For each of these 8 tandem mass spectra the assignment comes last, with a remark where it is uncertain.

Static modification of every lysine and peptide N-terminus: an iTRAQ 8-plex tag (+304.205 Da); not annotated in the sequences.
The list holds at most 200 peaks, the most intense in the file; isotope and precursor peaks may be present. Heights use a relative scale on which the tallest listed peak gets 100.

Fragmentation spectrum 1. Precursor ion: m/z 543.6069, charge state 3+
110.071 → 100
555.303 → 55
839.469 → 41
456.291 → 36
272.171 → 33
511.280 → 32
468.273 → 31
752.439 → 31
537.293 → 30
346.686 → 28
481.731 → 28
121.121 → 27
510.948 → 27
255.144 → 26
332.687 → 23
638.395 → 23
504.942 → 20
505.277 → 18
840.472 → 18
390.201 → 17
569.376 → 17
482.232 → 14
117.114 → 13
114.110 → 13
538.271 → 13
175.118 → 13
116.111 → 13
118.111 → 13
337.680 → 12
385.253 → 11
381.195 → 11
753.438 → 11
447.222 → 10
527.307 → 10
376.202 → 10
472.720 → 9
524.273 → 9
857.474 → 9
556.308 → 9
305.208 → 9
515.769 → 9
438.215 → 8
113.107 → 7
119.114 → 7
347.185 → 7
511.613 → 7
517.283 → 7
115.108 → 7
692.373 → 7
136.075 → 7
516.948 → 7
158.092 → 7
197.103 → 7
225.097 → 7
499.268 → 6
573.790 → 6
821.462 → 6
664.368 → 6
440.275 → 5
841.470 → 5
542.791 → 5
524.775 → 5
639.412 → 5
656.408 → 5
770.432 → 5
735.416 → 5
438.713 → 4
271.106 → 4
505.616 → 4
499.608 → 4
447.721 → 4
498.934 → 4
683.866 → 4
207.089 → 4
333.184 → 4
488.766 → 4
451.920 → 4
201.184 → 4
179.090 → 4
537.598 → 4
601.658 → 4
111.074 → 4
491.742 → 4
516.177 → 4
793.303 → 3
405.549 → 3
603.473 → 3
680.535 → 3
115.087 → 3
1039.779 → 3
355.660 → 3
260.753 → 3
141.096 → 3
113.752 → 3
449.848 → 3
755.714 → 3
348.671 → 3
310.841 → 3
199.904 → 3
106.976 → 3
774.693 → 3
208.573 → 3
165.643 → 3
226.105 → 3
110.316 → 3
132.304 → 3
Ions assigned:
imm. H: 110.071
b2+: 555.303
y8-H3PO4+: 839.469
y4+: 456.291
y2+: 272.171
precursor-H3PO4+++ isotope: 511.280
b1+: 468.273
y7-H3PO4+: 752.439
b2-H2O+: 537.293
b3++: 346.686
b6-H3PO4++: 481.731
reporter ion: 121.121
precursor-H3PO4+++: 510.948
y2-NH3+: 255.144
y6-H3PO4+: 638.395
y8-H3PO4+ isotope: 840.472
b4++: 390.201
y5+: 569.376
b6-H3PO4++ isotope: 482.232
reporter ion: 117.114
reporter ion: 114.110
b7-H3PO4++: 538.271
y1+: 175.118
reporter ion: 116.111
reporter ion: 118.111
b3-H2O++: 337.680
y3+: 385.253
b4-H2O++: 381.195
y7-H3PO4+ isotope: 753.438
b5++: 447.222
a2+: 527.307
b2+ isotope: 556.308
b5-H2O++: 438.215
reporter ion: 113.107
reporter ion: 119.114
b3++ isotope: 347.185
precursor-H3PO4+++ 2nd isotope: 511.613
reporter ion: 115.108
imm. Y: 136.075
y1-NH3+: 158.092
int SH-CO: 197.103
int SH: 225.097
b8-H3PO4++: 573.790
a3+: 664.368
a1+: 440.275
y8-H3PO4+ 2nd isotope: 841.470
b5-H2O++ isotope: 438.713
b5++ isotope: 447.721
y9-H3PO4++: 488.766
precursor-H2O+++: 537.598
imm. H isotope: 111.074
Best hit: YSHSNS[Phospho]LALPR
Match probability: 95%
Formula: C61[13C]7H110N20[15N]O23P
Theoretical neutral mass: 1627.8026 Da
Error: -2.3 ppm
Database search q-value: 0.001
From protein: Uncharacterized protein (PTTT1_LOCUS42018, A0A8J9SG00)
Residues whose order the peaks leave open: none

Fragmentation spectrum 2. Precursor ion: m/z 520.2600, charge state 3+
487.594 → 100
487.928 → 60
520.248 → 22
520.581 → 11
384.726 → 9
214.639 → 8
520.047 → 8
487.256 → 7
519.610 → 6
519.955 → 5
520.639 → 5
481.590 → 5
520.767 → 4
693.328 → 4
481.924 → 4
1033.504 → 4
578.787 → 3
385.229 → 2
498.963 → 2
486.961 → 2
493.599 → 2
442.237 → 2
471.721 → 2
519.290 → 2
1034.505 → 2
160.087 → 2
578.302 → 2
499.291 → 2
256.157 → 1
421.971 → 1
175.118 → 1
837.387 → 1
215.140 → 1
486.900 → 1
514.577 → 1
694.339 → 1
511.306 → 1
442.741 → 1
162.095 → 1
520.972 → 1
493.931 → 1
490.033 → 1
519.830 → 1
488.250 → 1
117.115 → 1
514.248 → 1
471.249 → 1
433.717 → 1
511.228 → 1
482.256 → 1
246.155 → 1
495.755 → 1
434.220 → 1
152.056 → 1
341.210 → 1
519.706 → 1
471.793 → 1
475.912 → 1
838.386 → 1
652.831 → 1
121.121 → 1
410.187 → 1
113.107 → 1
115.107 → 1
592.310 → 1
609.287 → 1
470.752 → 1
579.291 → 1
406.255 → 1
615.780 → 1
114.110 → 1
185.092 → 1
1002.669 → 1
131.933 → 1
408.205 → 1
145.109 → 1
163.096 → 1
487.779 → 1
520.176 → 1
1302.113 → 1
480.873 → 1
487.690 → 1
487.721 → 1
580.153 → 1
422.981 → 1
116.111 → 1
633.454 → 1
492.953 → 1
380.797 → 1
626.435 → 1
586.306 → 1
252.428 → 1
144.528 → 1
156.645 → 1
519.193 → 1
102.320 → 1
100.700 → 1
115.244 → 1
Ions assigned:
precursor-H3PO4+++: 487.594
y7-H3PO4++: 384.726
y3++: 214.639
b4+: 693.328
b8-H3PO4+: 1033.504
y7-H3PO4++ isotope: 385.229
y8-H3PO4++: 442.237
b8-H3PO4+ isotope: 1034.505
b3+: 578.302
y4-H3PO4++: 256.157
y1+: 175.118
b6+: 837.387
y3++ isotope: 215.140
precursor-NH3+++: 514.577
y4-H3PO4+: 511.306
y8-H3PO4++ isotope: 442.741
reporter ion: 117.115
precursor-H2O+++: 514.248
y7++: 433.717
y7++ isotope: 434.220
y6-H3PO4++: 341.210
b6+ isotope: 838.386
reporter ion: 121.121
reporter ion: 113.107
reporter ion: 115.107
y4+: 609.287
reporter ion: 114.110
reporter ion: 116.111
Best hit: SADDSGIT[Phospho]PRR
Match probability: 90%
Formula: C53[13C]7H104N20[15N]O25P
Theoretical neutral mass: 1557.7455 Da
Error: +8.1 ppm
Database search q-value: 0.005
From protein: Uncharacterized protein (PTTT1_LOCUS26344, A0A8J9X340)
Residues whose order the peaks leave open: S1-D3, S5-G6, P9-R10

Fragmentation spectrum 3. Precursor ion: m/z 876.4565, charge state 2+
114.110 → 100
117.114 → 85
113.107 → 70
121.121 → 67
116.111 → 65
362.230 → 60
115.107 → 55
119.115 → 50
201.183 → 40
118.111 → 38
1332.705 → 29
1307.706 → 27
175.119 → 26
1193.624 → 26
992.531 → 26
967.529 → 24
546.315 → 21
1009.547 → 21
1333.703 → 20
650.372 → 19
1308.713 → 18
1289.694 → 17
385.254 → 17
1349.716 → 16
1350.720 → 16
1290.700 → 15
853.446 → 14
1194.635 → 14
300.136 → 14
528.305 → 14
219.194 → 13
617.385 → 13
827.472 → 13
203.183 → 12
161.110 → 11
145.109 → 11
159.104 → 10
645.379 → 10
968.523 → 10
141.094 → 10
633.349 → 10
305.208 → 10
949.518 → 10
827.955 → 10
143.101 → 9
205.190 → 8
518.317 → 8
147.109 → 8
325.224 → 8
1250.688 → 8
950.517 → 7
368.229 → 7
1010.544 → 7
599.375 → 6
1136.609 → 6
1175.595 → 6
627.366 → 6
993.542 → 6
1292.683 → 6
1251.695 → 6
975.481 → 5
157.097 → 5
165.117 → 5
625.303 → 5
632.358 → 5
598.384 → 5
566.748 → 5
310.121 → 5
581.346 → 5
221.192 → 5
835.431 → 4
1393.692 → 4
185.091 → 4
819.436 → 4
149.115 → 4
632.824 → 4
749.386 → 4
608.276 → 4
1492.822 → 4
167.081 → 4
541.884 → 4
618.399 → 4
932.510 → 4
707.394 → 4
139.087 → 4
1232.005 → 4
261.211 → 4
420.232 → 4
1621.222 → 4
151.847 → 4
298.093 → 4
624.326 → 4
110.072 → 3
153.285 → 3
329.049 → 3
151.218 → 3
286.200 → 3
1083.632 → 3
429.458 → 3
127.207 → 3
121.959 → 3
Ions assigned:
reporter ion: 114.110
reporter ion: 117.114
reporter ion: 113.107
reporter ion: 121.121
reporter ion: 116.111
b1+: 362.230
reporter ion: 115.107
reporter ion: 119.115
reporter ion: 118.111
y1+: 175.119
b3+: 546.315
y10-H3PO4+: 1009.547
y3+: 385.254
b3-H2O+: 528.305
a4+: 617.385
precursor-H3PO4++: 827.472
b4+: 645.379
a3+: 518.317
y3-NH3+: 368.229
y10-H3PO4+ isotope: 1010.544
b4-H2O+: 627.366
y13-H3PO4+: 1292.683
y5+: 598.384
y5-NH3+: 581.346
Best hit: GPSVPSTGS[Phospho]GRPLR
Match probability: 50%
Other contenders: GPSVPS[Phospho]TGSGRPLR (prob. 30%); GPSVPST[Phospho]GSGRPLR (prob. 10%)
Localization is not certain.
From protein: Uncharacterized protein (PTTT1_LOCUS26310, A0A8J9S6G7)

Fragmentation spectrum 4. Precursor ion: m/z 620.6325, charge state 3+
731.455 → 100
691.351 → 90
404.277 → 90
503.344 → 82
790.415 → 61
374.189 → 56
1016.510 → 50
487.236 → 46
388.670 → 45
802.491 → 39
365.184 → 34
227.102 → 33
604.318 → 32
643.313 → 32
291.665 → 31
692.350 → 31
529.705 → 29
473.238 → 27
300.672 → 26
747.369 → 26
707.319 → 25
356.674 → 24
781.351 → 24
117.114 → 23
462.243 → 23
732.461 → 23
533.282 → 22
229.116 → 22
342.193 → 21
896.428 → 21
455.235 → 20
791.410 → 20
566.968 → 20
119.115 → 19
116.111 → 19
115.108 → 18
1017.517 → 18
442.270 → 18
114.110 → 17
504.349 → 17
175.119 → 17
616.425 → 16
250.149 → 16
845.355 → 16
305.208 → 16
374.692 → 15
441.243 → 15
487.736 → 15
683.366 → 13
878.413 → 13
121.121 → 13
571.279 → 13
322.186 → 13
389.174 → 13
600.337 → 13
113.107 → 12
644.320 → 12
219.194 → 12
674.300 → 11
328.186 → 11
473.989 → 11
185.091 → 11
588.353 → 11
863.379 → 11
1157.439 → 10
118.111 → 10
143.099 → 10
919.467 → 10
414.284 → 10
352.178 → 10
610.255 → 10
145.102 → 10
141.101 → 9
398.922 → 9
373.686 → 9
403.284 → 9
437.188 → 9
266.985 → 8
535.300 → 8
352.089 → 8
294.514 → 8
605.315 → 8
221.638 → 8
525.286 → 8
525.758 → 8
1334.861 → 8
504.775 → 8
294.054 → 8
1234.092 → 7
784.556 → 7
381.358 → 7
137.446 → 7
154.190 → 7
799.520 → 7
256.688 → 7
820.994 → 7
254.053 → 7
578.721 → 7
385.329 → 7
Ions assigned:
b4+: 731.455
b1+: 404.277
b2+: 503.344
y7-H3PO4++: 388.670
b5+: 802.491
y6-CH4SO+: 643.313
y9++: 529.705
y6+: 707.319
reporter ion: 117.114
b4+ isotope: 732.461
reporter ion: 119.115
reporter ion: 116.111
reporter ion: 115.108
reporter ion: 114.110
b2+ isotope: 504.349
y1+: 175.119
b3+: 616.425
whole tag: 305.208
reporter ion: 121.121
y7-H3PO4++ isotope: 389.174
reporter ion: 113.107
y6-CH4SO+ isotope: 644.320
int VID: 328.186
reporter ion: 118.111
y5+: 610.255
int PSS[Phospho]: 352.089
Best hit: VVIDAPSS[Phospho]PSNSM[Oxidation]R
Match probability: 90%
Other contenders: VVIDAPS[Phospho]SPSNSM[Oxidation]R (prob. 5%)
Localization is not certain.
Formula: C67[13C]7H127N21[15N]O29PS
Theoretical neutral mass: 1858.8803 Da
Error: -2.5 ppm
From protein: Myosin B (C6JVY4)
Residues whose order the peaks leave open: P6-S8, S10-M13

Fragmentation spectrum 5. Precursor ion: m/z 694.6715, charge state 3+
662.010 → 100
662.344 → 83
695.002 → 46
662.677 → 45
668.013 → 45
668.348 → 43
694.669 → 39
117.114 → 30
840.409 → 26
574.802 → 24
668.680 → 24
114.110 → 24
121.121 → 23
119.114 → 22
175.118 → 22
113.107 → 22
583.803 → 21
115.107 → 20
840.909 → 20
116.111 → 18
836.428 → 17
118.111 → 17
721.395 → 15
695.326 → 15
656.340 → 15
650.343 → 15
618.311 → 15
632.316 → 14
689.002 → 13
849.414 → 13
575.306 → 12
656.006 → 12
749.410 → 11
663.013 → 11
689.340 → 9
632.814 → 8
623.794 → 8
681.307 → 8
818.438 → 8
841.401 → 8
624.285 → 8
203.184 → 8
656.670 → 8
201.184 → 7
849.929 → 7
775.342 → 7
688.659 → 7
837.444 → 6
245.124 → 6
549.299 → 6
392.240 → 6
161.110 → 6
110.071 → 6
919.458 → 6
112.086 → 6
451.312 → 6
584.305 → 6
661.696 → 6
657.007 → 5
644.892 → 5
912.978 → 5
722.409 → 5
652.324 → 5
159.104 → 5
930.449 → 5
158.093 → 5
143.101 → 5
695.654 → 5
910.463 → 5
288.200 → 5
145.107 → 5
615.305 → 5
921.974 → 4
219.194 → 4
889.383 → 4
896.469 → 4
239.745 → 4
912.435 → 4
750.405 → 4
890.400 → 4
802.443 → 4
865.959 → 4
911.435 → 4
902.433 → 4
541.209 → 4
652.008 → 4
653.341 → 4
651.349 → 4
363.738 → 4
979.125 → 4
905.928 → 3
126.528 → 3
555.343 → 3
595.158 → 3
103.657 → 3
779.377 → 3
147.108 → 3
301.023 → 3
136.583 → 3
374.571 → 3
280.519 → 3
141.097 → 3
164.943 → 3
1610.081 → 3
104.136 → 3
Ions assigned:
precursor-H3PO4+++: 662.010
precursor-H3PO4+++ isotope: 662.344
precursor+++ isotope: 695.002
precursor-H3PO4+++ 2nd isotope: 662.677
precursor+++: 694.669
reporter ion: 117.114
b8-H2O++: 574.802
reporter ion: 114.110
reporter ion: 121.121
reporter ion: 119.114
y1+: 175.118
reporter ion: 113.107
b8++: 583.803
reporter ion: 115.107
reporter ion: 116.111
b5+: 836.428
reporter ion: 118.111
b4+: 721.395
y6+: 650.343
b9-H3PO4++: 618.311
y12-H3PO4++: 632.316
precursor-NH3+++: 689.002
b8-H2O++ isotope: 575.306
y7+: 749.410
precursor-H3PO4+++ 3rd isotope: 663.013
precursor-NH3+++ isotope: 689.340
y12-H3PO4++ isotope: 632.814
y11++: 623.794
y12++: 681.307
y8-H3PO4+: 818.438
precursor-H2O+++: 688.659
y2-NH3+: 245.124
y5+: 549.299
b1+: 392.240
imm. R-NH3: 112.086
b8++ isotope: 584.305
y1-NH3+: 158.093
b14-NH3++: 902.433
y6+ isotope: 651.349
Best hit: STLDDSSRS[Phospho]VTSVTSR
Match probability: 95%
Formula: C73[13C]7H141N25[15N]O36P
Theoretical neutral mass: 2080.9945 Da
Error: -0.9 ppm
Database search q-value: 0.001
From protein: Uncharacterized protein (PTTT1_LOCUS37244, A0A8J9TAV3)
Residues whose order the peaks leave open: T2-D4, S6-R8, S12-S15

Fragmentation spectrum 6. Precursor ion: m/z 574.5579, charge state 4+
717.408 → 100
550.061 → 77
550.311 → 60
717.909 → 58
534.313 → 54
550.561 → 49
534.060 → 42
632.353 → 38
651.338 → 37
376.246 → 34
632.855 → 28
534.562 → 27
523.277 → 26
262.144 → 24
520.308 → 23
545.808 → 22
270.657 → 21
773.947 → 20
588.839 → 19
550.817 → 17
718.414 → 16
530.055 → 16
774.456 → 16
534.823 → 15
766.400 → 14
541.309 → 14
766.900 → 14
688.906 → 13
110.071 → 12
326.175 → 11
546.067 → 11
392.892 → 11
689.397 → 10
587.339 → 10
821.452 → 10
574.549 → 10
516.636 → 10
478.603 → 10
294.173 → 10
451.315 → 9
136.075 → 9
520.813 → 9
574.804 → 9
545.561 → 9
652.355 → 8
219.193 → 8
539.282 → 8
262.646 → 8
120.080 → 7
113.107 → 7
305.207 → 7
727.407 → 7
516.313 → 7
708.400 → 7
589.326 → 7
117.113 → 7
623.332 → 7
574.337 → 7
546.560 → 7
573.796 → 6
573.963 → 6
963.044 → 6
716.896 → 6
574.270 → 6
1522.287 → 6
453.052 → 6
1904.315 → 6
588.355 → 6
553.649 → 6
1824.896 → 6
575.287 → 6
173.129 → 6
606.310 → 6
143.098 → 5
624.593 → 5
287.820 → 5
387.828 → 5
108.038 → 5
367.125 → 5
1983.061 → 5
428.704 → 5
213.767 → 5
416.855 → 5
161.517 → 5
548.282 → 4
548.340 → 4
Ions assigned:
y10-H3PO4++: 717.408
precursor-H3PO4++++: 550.061
precursor-H3PO4++++ isotope: 550.311
y10-H3PO4++ isotope: 717.909
precursor-H3PO4++++ 2nd isotope: 550.561
y8-H3PO4++: 632.353
b3+: 651.338
b1+: 376.246
y8-H3PO4++ isotope: 632.855
b2+: 523.277
y6-H3PO4++: 520.308
y11-H3PO4++: 773.947
y7-H3PO4++: 588.839
precursor-H3PO4++++ 3rd isotope: 550.817
y10-H3PO4++ 2nd isotope: 718.414
y10++: 766.400
y10++ isotope: 766.900
y9-H3PO4++: 688.906
imm. H: 110.071
b3-CH4SO+: 587.339
b5+: 821.452
y1+: 451.315
imm. Y: 136.075
y6-H3PO4++ isotope: 520.813
reporter ion: 113.107
reporter ion: 117.113
b9++: 623.332
Best hit: AM[Oxidation]QLGLSHSLS[Phospho]RYK
Match probability: 60%
Other contenders: AM[Oxidation]QLGLSHS[Phospho]LSRYK (prob. 40%)
Localization is not certain.
From protein: Nop domain-containing protein (PHATRDRAFT_19552, B7FW92)

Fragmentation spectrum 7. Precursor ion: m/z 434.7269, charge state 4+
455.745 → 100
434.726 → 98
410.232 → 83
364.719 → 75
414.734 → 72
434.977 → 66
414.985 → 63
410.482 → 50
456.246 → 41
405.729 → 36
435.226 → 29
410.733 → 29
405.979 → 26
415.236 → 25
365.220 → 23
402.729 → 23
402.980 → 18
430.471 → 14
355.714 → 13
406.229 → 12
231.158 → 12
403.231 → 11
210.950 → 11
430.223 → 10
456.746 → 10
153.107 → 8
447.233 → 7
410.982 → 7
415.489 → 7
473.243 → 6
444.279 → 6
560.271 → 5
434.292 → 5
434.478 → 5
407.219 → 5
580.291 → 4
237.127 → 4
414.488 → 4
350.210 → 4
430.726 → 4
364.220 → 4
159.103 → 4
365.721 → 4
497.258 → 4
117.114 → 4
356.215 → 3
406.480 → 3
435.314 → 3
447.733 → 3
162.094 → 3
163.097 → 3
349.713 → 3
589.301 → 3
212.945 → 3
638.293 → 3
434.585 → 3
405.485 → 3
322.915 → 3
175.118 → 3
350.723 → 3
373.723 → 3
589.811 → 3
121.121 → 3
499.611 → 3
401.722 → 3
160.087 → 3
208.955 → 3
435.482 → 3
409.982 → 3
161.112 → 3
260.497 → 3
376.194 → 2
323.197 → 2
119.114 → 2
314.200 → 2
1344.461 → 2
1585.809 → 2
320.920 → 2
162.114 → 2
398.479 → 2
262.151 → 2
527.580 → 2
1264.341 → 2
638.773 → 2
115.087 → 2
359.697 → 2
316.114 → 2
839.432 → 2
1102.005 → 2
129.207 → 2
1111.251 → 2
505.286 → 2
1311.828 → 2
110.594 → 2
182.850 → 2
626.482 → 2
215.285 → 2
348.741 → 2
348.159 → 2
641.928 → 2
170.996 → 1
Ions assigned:
y8++: 455.745
precursor++++: 434.726
precursor-H3PO4++++: 410.232
b4-H3PO4++: 364.719
precursor++++ isotope: 434.977
precursor-H3PO4++++ isotope: 410.482
y8++ isotope: 456.246
precursor++++ 2nd isotope: 435.226
precursor-H3PO4++++ 2nd isotope: 410.733
b4-H3PO4++ isotope: 365.220
precursor-NH3++++: 430.471
b1++: 231.158
precursor-H2O++++: 430.223
y8++ 2nd isotope: 456.746
y8-NH3++: 447.233
precursor-H3PO4++++ 3rd isotope: 410.982
y4+: 473.243
y5+: 560.271
y7++: 407.219
b7-NH3++: 580.291
y4++: 237.127
precursor-NH3++++ isotope: 430.726
b4-H3PO4++ 2nd isotope: 365.721
y9-H3PO4++: 497.258
reporter ion: 117.114
y8-NH3++ isotope: 447.733
y11-H3PO4++: 589.301
y11++: 638.293
y1+: 175.118
reporter ion: 121.121
y3+: 376.194
b3++: 323.197
reporter ion: 119.114
b3-H2O++: 314.200
y2+: 262.151
Best hit: RPST[Phospho]PPRSPNSR
Match probability: 90%
Other contenders: RPS[Phospho]TPPRSPNSR (prob. 5%)
Localization is not certain.
Formula: C62[13C]7H119N25[15N]O24P
Theoretical neutral mass: 1734.8833 Da
Error: -2.8 ppm
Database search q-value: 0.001
From protein: Uncharacterized protein (PTTT1_LOCUS9353, A0A8J9T7G5)
Residues whose order the peaks leave open: P2-S3, P6-R7

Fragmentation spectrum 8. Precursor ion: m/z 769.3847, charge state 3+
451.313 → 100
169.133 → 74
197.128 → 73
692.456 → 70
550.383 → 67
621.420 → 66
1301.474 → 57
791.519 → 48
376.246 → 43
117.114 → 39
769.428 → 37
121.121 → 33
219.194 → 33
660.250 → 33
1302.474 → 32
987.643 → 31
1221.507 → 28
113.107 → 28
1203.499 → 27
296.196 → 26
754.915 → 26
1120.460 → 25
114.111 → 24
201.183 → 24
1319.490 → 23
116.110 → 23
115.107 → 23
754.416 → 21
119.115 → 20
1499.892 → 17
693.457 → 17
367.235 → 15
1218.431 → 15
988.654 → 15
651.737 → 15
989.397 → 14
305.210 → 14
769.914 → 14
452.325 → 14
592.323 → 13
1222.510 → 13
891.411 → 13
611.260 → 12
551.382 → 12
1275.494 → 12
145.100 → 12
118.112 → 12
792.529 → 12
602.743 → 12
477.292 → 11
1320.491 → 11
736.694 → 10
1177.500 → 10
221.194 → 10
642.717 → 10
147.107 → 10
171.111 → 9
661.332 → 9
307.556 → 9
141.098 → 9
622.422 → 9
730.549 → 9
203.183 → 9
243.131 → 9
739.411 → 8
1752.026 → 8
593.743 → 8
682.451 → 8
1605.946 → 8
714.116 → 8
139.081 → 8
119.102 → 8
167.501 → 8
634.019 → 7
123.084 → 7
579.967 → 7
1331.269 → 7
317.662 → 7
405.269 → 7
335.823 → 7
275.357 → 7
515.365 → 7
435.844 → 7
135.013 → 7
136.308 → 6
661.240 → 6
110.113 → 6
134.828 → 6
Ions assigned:
y1+: 451.313
int PV-CO: 169.133
int PV: 197.128
y4+: 692.456
y2+: 550.383
y3+: 621.420
b9-H2O+: 1301.474
y5+: 791.519
b1+: 376.246
reporter ion: 117.114
reporter ion: 121.121
b9-H2O+ isotope: 1302.474
y7+: 987.643
b9-H3PO4+: 1221.507
reporter ion: 113.107
int PVV: 296.196
b8-H3PO4+: 1120.460
reporter ion: 114.111
b9+: 1319.490
reporter ion: 116.110
reporter ion: 115.107
reporter ion: 119.115
y4+ isotope: 693.457
b8+: 1218.431
y7+ isotope: 988.654
whole tag: 305.210
b3+: 592.323
b9-H3PO4+ isotope: 1222.510
b6-H3PO4+: 891.411
y2+ isotope: 551.382
reporter ion: 118.112
y5+ isotope: 792.529
b2+: 477.292
b9+ isotope: 1320.491
int VA: 171.111
b4-H3PO4+: 661.332
y3+ isotope: 622.422
reporter ion: 119.102
Best hit: ATDS[Phospho]DDNDTPVVAAVK
Match probability: 99%
Formula: C80[13C]14H157N24[15N]2O38P
Theoretical neutral mass: 2305.1300 Da
Error: +1.0 ppm
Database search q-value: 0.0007
From protein: Uncharacterized protein (PTTT1_LOCUS306, A0A8J9SWR0)
Residues whose order the peaks leave open: S4-D8, P10-V11

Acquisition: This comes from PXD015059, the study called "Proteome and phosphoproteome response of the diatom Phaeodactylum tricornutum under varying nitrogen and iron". The specimen is from Phaeodactylum tricornutum. Digestion: trypsin. MS/MS acquired on LTQ Orbitrap Velos.